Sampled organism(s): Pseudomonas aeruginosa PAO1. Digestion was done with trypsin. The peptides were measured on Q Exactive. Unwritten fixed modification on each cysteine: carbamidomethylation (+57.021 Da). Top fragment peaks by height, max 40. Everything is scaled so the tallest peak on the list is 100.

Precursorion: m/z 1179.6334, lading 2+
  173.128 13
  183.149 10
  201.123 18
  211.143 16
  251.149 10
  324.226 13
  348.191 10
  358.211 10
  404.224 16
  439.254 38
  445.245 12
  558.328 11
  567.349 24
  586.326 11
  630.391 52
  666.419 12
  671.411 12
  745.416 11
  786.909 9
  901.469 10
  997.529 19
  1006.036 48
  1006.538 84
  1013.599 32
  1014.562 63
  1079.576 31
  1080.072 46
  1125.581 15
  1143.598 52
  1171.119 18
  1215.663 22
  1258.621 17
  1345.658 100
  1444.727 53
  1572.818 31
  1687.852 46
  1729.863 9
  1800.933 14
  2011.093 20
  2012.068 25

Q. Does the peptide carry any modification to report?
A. No.

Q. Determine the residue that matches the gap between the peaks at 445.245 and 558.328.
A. Observed difference: 113.083. Matching residue: leucine or isoleucine (L/I). Residue mass: 113.084.

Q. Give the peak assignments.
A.
m/z 404.22: y_3 +TQR
m/z 630.39: y_5 +LL
m/z 745.42: y_6 +D
m/z 1014.56: y_9 +PTA
m/z 1143.60: y_10 +E
m/z 1258.62: y_11 +D
m/z 1345.66: y_12 +S
m/z 1444.73: y_13 +V
m/z 1572.82: y_14 +K
m/z 786.91: y_14^2
m/z 1687.85: y_15 +D
m/z 1800.93: y_16 +L
m/z 1006.04: y_18^2 +PL
m/z 1079.58: y_19^2 +F
m/z 201.12: b_2 +SI
m/z 348.19: b_3 +F
m/z 445.25: b_4 +P
m/z 558.33: b_5 +L
m/z 671.41: b_6 +L
m/z 1013.60: b_9 +DKV
m/z 1215.66: b_11 +SD
m/z 997.53: y_9-17
m/z 1125.58: y_10-18
m/z 173.13: a_2
m/z 1171.12: prec-17^2
m/z 183.15: internal PL-28
m/z 211.14: internal PL
m/z 324.23: internal PLL
m/z 358.21: internal IFP
m/z 439.25: internal PLLD
m/z 567.35: internal PLLDK
m/z 666.42: internal PLLDKV
m/z 1006.54: y_18^2 13C
m/z 1080.07: y_19^2 13C

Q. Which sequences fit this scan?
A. SIFPLLDKVSDEPTADLLTQR
Certainty: confident, 99%

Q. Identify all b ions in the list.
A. b2, b3, b4, b5, b6, b9 and b11.

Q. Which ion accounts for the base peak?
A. m/z 1345.658 represents y_12, namely the last 12 residues (SDEPTADLLTQR), charge 1+.

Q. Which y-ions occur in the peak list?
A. y3, y5, y6, y9, y10, y11, y12, y13, y14, y15, y16, y18 and y19.